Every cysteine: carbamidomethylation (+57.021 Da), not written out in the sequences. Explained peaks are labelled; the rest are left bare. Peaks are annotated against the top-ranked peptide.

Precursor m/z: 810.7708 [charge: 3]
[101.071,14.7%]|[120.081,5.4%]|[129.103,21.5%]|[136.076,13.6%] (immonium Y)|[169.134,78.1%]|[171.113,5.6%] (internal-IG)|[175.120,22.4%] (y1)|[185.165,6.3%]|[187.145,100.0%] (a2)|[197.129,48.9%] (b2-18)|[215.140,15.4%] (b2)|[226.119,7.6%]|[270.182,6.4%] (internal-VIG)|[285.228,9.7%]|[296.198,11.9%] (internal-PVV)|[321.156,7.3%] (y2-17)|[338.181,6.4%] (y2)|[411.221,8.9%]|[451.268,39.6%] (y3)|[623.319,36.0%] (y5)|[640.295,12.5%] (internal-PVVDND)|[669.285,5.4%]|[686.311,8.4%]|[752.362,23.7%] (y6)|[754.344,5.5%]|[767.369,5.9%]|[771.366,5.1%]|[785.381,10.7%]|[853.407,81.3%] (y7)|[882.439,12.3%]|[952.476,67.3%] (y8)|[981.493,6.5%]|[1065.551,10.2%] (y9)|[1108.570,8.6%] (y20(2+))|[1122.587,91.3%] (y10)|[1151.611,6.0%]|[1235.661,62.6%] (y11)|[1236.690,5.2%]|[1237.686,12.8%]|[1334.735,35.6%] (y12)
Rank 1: TLPVVDNDNKVIGIVTEGDIYR
Conf.: confident
Mods: none
Monoisotopic mass: 2429.2802 Da
Mass error: +4.3 ppm
Neutral mass: 2429.291 Da

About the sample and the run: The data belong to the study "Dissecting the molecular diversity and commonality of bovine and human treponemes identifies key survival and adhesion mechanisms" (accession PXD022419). The sample: material: cell pellet. Enzyme: trypsin. Recorded on Q Exactive.